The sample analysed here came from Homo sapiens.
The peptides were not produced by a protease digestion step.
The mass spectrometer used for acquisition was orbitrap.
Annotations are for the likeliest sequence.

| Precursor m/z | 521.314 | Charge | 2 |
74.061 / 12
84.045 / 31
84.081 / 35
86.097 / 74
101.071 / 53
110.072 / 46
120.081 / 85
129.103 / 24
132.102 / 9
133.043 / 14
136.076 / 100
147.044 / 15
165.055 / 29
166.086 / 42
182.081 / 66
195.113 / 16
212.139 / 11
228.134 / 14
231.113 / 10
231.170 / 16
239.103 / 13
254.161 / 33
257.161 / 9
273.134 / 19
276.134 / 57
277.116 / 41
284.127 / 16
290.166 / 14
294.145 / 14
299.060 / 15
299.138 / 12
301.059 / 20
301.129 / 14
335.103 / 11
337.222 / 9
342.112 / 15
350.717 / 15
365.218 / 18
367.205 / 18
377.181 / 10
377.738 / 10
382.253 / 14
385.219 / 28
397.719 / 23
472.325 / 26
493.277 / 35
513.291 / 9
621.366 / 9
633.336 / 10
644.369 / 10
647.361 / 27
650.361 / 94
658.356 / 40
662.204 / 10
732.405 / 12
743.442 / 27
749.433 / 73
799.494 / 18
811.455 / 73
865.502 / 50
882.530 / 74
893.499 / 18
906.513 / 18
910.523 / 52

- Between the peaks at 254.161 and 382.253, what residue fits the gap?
  The gap comes to 128.092. The residue that fits is lysine (K), residue mass 128.095.

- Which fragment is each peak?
  132.10: y(1)+; 231.17: y(2)+; 254.16: b(2)+; 382.25: b(3)+; 811.46: b(7)+; 910.52: b(8)+; 397.72: b(7)-NH3++; 893.50: b(8)-NH3+; 882.53: a(8)+; 84.05: immonium Q-NH3; 84.08: immonium K-NH3; 86.10: immonium L/I; 101.07: immonium Q; 120.08: immonium F

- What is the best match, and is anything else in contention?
  RPKPGFQVL, probability 0.90
Probably co-isolated: KQQPPAVQF [z=2] - 166.09: y(1)+; 257.16: b(2)+; 294.15: y(2)+; 385.22: b(3)+; 650.36: b(6)+; 658.36: y(6)+; 749.43: b(7)+